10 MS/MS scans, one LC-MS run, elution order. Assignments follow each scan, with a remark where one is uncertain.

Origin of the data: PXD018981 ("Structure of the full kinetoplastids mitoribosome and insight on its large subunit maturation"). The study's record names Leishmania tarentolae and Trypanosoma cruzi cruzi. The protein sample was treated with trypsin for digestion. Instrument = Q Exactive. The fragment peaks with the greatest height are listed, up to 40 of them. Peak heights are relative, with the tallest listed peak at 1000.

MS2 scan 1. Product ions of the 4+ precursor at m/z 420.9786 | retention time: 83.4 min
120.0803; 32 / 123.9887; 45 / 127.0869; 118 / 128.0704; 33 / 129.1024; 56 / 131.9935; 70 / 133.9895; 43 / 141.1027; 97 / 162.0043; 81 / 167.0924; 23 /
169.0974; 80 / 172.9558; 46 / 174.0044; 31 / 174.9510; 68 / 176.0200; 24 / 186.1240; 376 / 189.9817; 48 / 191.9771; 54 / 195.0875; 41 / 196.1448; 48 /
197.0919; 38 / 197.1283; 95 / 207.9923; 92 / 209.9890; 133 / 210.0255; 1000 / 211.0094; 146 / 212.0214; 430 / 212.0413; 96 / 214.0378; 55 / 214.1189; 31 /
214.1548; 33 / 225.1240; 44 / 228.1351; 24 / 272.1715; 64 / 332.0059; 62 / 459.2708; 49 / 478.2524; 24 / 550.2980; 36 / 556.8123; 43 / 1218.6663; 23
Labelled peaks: 272.1715 = y2 +PR; 459.2708 = y7^2+; 214.1189 = b2 +NV; 197.0919 = b2-NH3; 186.1240 = a2; 120.0803 = F immonium
Matches:
  NVQLDGHTFQLRPR [about even]

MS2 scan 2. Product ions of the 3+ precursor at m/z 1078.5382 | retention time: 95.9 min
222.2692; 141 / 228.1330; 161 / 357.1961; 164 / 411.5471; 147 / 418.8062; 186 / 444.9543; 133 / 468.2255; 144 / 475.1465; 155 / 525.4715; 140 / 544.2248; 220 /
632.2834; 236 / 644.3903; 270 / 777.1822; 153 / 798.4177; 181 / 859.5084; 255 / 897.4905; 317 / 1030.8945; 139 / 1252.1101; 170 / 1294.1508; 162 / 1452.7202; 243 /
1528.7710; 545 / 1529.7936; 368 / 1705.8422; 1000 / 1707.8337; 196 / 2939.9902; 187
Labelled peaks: 644.3903 = y5; 859.5084 = y7 +SK; 1705.8422 = y15; 632.2834 = b6; 1528.7710 = b14; 544.2248 = b5-NH3; 357.1961 = PMK internal
Matches:
  IMGMQAPMKEQIAVPTSEESTDSKPLMKR [about even]

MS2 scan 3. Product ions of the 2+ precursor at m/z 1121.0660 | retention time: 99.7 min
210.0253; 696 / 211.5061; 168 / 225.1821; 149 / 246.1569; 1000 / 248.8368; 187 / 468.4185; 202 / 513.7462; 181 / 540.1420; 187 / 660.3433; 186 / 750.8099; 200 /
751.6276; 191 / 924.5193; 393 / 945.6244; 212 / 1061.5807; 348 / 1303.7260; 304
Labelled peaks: 246.1569 = y2 +AR; 924.5193 = y8; 1061.5807 = y9 +H; 1303.7260 = y11 +EI
Matches:
  FTQMMEAVEIHPLQKPDAR [about even]

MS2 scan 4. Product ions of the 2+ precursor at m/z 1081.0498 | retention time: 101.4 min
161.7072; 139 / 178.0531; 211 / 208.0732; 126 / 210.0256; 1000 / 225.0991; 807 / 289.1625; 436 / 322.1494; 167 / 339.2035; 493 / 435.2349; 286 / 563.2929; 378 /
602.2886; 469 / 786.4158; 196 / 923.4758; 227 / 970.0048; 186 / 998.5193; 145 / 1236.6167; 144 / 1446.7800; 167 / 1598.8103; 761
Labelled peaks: 289.1625 = y2 +NR; 602.2886 = y5 +PTD; 786.4158 = y7 +AL; 923.4758 = y8 +H; 1598.8103 = y14; 225.0991 = b2 +SH; 322.1494 = b3 +P; 435.2349 = b4 +L; 563.2929 = b5 +Q; 339.2035 = PLQ internal
Matches:
  SHPLQPQFGFVHALPTDNR [highly likely]

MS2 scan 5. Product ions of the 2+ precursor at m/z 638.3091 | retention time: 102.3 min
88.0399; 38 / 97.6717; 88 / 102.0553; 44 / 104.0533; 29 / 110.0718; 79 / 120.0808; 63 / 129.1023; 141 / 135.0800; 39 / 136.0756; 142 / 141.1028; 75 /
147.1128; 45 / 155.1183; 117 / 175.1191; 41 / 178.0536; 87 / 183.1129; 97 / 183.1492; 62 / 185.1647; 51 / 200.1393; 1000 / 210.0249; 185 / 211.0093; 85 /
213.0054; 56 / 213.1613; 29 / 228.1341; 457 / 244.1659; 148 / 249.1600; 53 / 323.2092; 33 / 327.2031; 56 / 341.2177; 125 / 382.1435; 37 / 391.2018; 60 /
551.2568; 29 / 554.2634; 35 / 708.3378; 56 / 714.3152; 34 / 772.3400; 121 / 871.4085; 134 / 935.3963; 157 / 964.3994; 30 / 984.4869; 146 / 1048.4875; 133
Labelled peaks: 147.1128 = y1 +K; 244.1659 = y2 +P; 391.2018 = y3 +M[Oxidation]; 554.2634 = y4 +Y; 772.3400 = y6 +SM; 935.3963 = y7 +Y; 1048.4875 = y8 +L; 228.1341 = b2 +NI; 341.2177 = b3 +L; 129.1023 = y1-H2O; 327.2031 = y3-CH4SO; 708.3378 = y6-CH4SO; 984.4869 = y8-CH4SO; 323.2092 = b3-H2O; 200.1393 = a2; 382.1435 = YSM internal; 104.0533 = M immonium; 136.0756 = Y immonium
Matches:
  NILYSMYM[Oxidation]PK [almost certain]

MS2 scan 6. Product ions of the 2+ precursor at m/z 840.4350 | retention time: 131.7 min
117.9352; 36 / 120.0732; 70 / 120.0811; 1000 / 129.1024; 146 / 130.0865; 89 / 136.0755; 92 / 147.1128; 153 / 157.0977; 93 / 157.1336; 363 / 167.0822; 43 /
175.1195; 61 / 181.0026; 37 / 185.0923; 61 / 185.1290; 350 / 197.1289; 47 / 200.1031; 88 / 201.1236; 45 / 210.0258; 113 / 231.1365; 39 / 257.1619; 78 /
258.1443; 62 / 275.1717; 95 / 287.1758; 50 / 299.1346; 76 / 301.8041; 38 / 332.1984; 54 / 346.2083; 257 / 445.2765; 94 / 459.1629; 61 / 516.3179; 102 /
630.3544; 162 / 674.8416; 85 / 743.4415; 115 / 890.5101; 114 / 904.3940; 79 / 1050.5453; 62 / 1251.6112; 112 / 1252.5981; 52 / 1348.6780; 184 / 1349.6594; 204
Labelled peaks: 147.1128 = y1 +K; 275.1717 = y2 +Q; 346.2083 = y3 +A; 445.2765 = y4 +V; 516.3179 = y5 +A; 630.3544 = y6 +N; 743.4415 = y7 +L; 890.5101 = y8 +F; 1050.5453 = y9 +C[Carbamidomethyl]; 1251.6112 = y11 +SN; 1348.6780 = y12 +P; 674.8416 = y12^2+; 185.1290 = b2 +AL; 332.1984 = b3 +F; 129.1024 = y1-H2O; 130.0865 = y1-NH3; 257.1619 = y2-H2O; 258.1443 = y2-NH3; 157.1336 = a2; 157.0977 = PS-CO internal; 167.0822 = PS-H2O internal; 185.0923 = PS internal; 200.1031 = AQ internal; 299.1346 = PSN internal; 459.1629 = PSNC[Carbamidomethyl] internal; 120.0811 = F immonium
Matches:
  ALFPSNC[Carbamidomethyl]FLNAVAQK [almost certain]

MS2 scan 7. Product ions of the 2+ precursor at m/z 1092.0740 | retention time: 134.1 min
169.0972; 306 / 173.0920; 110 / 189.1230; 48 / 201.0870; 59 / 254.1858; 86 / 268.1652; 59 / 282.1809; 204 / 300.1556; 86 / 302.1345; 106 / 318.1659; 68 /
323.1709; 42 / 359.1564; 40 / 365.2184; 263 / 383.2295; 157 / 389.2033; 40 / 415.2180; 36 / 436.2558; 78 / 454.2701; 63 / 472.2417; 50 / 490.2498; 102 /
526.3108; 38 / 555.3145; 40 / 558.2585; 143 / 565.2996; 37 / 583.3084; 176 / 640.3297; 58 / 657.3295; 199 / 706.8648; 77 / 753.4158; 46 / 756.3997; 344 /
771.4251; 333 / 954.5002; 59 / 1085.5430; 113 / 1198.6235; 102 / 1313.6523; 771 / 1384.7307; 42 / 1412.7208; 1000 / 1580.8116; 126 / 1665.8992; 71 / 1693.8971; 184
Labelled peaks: 189.1230 = y2 +GI; 318.1659 = y3 +E; 389.2033 = y4 +A; 490.2498 = y5 +T; 771.4251 = y8 +PAI; 526.3108 = b5; 756.3997 = b7 +TE; 954.5002 = b9 +PT; 1085.5430 = b10 +M; 1198.6235 = b11 +L; 1313.6523 = b12 +D; 657.3295 = b12^2+; 1412.7208 = b13 +V; 706.8648 = b13^2+; 1580.8116 = b15 +PA; 1693.8971 = b16 +I; 300.1556 = y3-H2O; 472.2417 = y5-H2O; 753.4158 = y8-H2O; 1384.7307 = a13; 1665.8992 = a16; 169.0972 = PA internal; 173.0920 = TA internal; 201.0870 = AE internal; 268.1652 = VPA internal; 282.1809 = PAI internal; 302.1345 = TAE internal; 359.1564 = QTE internal; 383.2295 = PAIT internal; 415.2180 = ITAE internal; 558.2585 = PTMLD internal; 583.3084 = PAITAE internal
Matches:
  RAGLQTEPTMLDVPAITAEGI [almost certain]

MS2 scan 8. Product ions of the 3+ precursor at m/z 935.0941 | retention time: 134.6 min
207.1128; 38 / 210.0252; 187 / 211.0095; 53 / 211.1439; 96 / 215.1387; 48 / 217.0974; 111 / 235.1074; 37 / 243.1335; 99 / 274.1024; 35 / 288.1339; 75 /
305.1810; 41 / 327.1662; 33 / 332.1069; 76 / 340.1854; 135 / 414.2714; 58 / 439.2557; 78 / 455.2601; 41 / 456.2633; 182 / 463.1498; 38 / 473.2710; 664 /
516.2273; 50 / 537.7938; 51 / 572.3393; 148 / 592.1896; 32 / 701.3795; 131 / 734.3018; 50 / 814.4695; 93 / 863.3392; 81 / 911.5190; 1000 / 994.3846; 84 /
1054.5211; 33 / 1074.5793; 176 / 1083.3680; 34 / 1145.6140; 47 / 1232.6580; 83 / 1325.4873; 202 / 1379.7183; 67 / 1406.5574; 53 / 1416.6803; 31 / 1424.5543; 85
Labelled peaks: 305.1810 = y3 +SAK; 473.2710 = y5 +PA; 572.3393 = y6 +V; 701.3795 = y7 +E; 814.4695 = y8 +L; 911.5190 = y9 +P; 456.2633 = y9^2+; 1074.5793 = y10 +Y; 537.7938 = y10^2+; 1145.6140 = y11 +A; 1232.6580 = y12 +S; 1379.7183 = y13 +F; 243.1335 = b2 +LE; 516.2273 = b5 +SGE; 734.3018 = b7 +SM; 863.3392 = b8 +E; 994.3846 = b9 +M; 1325.4873 = b12 +TDD; 1424.5543 = b13 +V; 455.2601 = y5-H2O; 215.1387 = a2; 207.1128 = FS-CO internal; 211.1439 = PL internal; 217.0974 = FS-H2O internal; 235.1074 = FS internal; 274.1024 = ESG internal; 327.1662 = PASA internal; 332.1069 = TDD internal; 340.1854 = PLE internal; 439.2557 = PLEV internal; 463.1498 = MTDD internal
Matches:
  LESGESMEMTDDVFSAYPLEVPASAK [almost certain]

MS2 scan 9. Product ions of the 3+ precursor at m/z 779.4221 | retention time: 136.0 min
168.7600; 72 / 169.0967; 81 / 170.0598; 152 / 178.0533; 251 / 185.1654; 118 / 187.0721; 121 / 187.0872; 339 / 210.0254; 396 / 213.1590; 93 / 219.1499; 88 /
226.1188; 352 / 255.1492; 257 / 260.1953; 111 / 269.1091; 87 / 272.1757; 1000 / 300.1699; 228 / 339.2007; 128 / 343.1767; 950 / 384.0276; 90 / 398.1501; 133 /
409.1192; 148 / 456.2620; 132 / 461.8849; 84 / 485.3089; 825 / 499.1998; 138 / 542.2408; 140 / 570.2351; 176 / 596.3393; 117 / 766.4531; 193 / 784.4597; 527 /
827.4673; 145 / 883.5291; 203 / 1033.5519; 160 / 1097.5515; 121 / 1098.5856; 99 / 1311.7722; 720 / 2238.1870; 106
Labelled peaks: 260.1953 = y2 +LK; 485.3089 = y4 +PQ; 784.4597 = y7 +GLE; 883.5291 = y8 +V; 1311.7722 = y12; 343.1767 = b3 +GVW; 456.2620 = b4 +I; 596.3393 = y5-H2O; 766.4531 = y7-H2O; 169.0967 = PA internal; 185.1654 = LV-CO internal; 213.1590 = LV internal; 226.1188 = PQ internal; 269.1091 = MH internal; 272.1757 = WI-CO internal; 300.1699 = WI internal; 398.1501 = EMH internal; 499.1998 = TEMH internal
Matches:
  GVWIATEMHPAFLVGLEPQLK [highly likely]

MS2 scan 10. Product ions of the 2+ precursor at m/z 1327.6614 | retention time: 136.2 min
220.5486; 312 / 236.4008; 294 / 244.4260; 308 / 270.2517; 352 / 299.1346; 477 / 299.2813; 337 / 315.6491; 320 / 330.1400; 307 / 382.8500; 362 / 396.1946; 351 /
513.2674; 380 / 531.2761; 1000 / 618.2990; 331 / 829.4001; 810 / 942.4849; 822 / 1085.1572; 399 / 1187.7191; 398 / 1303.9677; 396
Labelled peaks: 531.2761 = y6; 618.2990 = y7 +S; 829.4001 = y9 +PN; 942.4849 = y10 +L; 513.2674 = y6-H2O; 299.1346 = PNS internal; 330.1400 = QSN internal
Matches:
  FLASMQSNYTQVITQLPNSPVTGAS [about even]